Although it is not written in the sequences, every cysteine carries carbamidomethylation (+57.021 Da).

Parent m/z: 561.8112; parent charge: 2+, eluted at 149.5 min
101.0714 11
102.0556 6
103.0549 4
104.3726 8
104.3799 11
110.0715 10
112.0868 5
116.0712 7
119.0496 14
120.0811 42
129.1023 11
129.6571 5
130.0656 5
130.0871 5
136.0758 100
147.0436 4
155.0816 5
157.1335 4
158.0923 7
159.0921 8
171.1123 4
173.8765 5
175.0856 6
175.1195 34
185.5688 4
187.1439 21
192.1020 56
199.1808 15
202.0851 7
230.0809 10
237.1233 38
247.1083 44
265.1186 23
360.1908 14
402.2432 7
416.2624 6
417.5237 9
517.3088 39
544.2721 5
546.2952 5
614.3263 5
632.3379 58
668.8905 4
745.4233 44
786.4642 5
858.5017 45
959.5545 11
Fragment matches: immonium R-NH3 = 112.0868, immonium Y = 136.0758, y1-NH3 = 158.0923, int. GL = 171.1123, y1 = 175.1195, a2 = 237.1233, b2-H2O = 247.1083, b2 = 265.1186, b3-H2O = 360.1908, y4 = 416.2624, y5 = 517.3088, y6-H2O = 614.3263, y6 = 632.3379, y7 = 745.4233, y8 = 858.5017, y9 = 959.5545
Sequence: YTLIDTAGLR (0.99)
Modifications: none | Formula: C50H83N13O16 | Calculated monoisotopic mass: 1121.6081 Da | Error: -0.2 ppm | Observed mass: 1121.608 Da | Order not shown by the fragments: A7-L9

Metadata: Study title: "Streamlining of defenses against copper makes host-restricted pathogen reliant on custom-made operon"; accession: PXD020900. Derived from Bordetella bronchiseptica. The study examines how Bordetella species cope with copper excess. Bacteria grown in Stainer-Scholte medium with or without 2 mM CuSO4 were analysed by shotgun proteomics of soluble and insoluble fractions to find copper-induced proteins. Sample details: material: cells; medium: Stainer-Scholte medium. For digestion, trypsin was used. Acquisition was done on Q Exactive.